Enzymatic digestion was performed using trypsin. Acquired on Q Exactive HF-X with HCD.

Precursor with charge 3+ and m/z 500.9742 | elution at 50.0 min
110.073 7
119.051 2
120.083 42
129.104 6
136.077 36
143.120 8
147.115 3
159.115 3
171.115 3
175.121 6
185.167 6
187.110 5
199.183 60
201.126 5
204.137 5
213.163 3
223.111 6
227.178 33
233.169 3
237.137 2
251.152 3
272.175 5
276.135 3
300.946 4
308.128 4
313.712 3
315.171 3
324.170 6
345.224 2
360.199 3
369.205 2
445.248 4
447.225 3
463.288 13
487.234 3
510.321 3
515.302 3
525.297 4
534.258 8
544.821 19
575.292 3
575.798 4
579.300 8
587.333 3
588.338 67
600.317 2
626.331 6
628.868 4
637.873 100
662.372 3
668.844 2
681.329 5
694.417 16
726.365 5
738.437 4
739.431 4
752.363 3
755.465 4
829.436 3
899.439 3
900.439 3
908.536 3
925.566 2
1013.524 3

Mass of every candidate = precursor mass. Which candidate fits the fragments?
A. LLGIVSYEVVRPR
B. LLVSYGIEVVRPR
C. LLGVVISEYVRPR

B. Matched b and y ions stand at 7 for A, 11 for B and 5 for C.

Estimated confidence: 0.99
Identified fragments:
136.077: immonium Y
143.120: int. GI-CO
159.115: int. VS-CO
171.115: int. GI
175.121: y1
185.167: int. LV-CO
187.110: int. VS
199.183: a2
213.163: int. LV
227.178: b2
272.175: y2
308.128: int. SYG
313.712: y5 2+
463.288: y8 2+
510.321: y4-NH3
544.821: y9 2+
588.338: y10 2+
628.868: y11-H2O 2+
637.873: y11 2+
694.417: y12 2+
738.437: y6-NH3
755.465: y6
908.536: y8-NH3
925.566: y8
Probable second peptide in the scan: YSVHLFAFSNEGK, charge 3, m/z 500.26; its peaks: y1 147.115, y2 204.137, y4 447.225, b4 487.234, y5 534.258, y6 681.329, y7 752.363, y8 899.439